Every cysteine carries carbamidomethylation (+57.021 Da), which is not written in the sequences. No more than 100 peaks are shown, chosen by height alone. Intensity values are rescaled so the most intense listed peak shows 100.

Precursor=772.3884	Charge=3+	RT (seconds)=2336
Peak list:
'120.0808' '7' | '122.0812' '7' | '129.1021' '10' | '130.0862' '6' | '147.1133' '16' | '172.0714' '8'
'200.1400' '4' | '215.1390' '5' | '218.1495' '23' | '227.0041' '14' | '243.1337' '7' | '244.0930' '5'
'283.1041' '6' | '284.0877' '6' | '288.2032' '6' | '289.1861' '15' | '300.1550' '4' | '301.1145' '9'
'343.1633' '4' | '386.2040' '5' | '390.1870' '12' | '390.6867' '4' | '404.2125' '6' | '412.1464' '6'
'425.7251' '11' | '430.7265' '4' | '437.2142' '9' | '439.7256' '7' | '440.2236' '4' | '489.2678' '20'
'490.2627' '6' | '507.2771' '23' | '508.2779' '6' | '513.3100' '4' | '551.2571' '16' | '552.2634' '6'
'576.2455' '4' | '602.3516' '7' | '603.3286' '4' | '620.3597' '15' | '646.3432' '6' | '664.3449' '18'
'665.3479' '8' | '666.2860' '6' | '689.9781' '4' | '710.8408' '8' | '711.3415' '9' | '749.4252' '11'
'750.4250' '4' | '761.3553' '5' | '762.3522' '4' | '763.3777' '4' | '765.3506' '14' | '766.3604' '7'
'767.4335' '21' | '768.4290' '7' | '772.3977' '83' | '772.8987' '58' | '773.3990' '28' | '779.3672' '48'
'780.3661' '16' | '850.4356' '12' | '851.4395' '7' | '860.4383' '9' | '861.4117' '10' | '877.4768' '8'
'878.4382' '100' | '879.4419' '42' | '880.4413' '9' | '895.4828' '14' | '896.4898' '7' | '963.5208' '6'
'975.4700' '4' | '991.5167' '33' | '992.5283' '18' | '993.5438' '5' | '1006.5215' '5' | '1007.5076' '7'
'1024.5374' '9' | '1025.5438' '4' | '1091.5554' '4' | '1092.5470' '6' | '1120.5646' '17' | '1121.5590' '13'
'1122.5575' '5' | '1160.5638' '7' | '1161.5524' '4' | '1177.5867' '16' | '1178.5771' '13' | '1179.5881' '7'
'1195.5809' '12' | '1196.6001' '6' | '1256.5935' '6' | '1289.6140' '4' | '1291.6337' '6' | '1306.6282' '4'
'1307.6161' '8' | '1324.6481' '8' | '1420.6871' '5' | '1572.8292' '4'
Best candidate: NGEEIHVVLDTPPDPALDEVR (0.90)
Mods: none; Elemental formula: C100H159N27O36; Calculated monoisotopic mass: 2314.1441 Da; Error: -0.3 ppm; Explained intensity: 37%; Cleavages seen: 5 of 20; Protein match: Phosphatidylinositol 4,5-bisphosphate 3-kinase catalytic subunit gamma isoform (PIK3CG, P48736); Residues: 299-319; Organism: Homo sapiens; Precursor neutral mass: 2314.143 Da
Peaks accounted for: 878.44: b8 | 779.37: b7 | 879.44: b8 13C | 991.52: b9 | 992.53: b9 13C | 780.37: b7 13C | 850.44: a8 | 390.19: b7²⁺ | 861.41: b8-NH3 | 880.44: b8 13C2 | 860.44: b8-H2O | 301.11: b3 | 711.34: y13-NH3²⁺ 13C | 710.84: y13-NH3²⁺ | 1307.62: y12-NH3 | 172.07: b2 | 1324.65: y12 | 851.44: a8 13C | 439.73: b8²⁺ | 1092.55: y20-NH3²⁺ | 963.52: a9 | 412.15: b4-H2O | 283.10: b3-H2O | 284.09: b3-NH3 | 761.36: b7-H2O | 386.20: y3-NH3 | 1420.69: y13-NH3 | 762.35: b7-H2O 13C | 390.69: b7²⁺ 13C | 300.16: ALD internal | 1306.63: y12-H2O | 440.22: b8²⁺ 13C

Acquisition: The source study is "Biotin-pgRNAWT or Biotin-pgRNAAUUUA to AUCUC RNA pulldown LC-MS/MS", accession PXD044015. Species: Homo sapiens. Conditions of this sample: material: cell lysate; extract: RNA pulldown eluate (biotinylated pgRNA bait). Digestion was done with trypsin. The instrument in this experiment was Orbitrap Exploris 480; ions were fragmented by HCD.